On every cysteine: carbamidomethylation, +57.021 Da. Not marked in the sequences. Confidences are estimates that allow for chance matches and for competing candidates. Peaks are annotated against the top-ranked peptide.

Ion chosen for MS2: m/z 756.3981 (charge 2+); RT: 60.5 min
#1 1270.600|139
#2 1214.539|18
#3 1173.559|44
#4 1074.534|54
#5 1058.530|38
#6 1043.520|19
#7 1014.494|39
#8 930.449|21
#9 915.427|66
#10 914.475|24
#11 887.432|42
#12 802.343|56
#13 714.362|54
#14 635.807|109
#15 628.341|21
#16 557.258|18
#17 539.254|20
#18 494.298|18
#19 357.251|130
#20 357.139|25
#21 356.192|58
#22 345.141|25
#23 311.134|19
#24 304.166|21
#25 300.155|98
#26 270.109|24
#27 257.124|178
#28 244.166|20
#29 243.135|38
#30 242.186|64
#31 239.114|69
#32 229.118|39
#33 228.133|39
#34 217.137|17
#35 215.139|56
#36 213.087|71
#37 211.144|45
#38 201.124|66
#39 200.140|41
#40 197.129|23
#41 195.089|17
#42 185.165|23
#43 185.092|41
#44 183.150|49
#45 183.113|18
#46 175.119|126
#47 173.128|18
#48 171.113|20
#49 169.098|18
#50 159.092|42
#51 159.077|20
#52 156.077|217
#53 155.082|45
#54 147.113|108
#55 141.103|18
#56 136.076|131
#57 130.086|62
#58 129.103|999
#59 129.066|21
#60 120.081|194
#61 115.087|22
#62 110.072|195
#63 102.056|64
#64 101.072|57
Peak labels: 156.077 [y1 +H] | 257.124 [y2 +T] | 356.192 [y3 +V] | 714.362 [y6 +MNI] | 914.475 [y8 +SL] | 1058.530 [y10 +GS] | 1173.559 [y11 +D] | 1270.600 [y12 +P] | 635.807 [y12^2+] | 242.186 [b2 +IK] | 1043.520 [b10] | 628.341 [b12^2+ +IV] | 239.114 [y2-H2O] | 270.109 [internal-PDG] | 357.139 [internal-PDGS] | 557.258 [internal-PDGSSL] | 110.072 [Imm-H]
Sequence: IKPDGSSLMNIVTH [0.99]
Elemental formula: C65H110N18O21S
Theoretical neutral mass: 1510.7814 Da
Precursor mass error: +0.2 ppm
Explained intensity: 29%
Cleavages seen: 9 of 13
Taxon: Homo sapiens
Residues the ladder does not order: I1-K2, G5-S6, S7-L8, M9-N10

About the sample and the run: The sample was prepared from Homo sapiens. The sample: material: kidney tissue; method: LC-MS/MS, Q Exactive HF. The fragments were produced by HCD.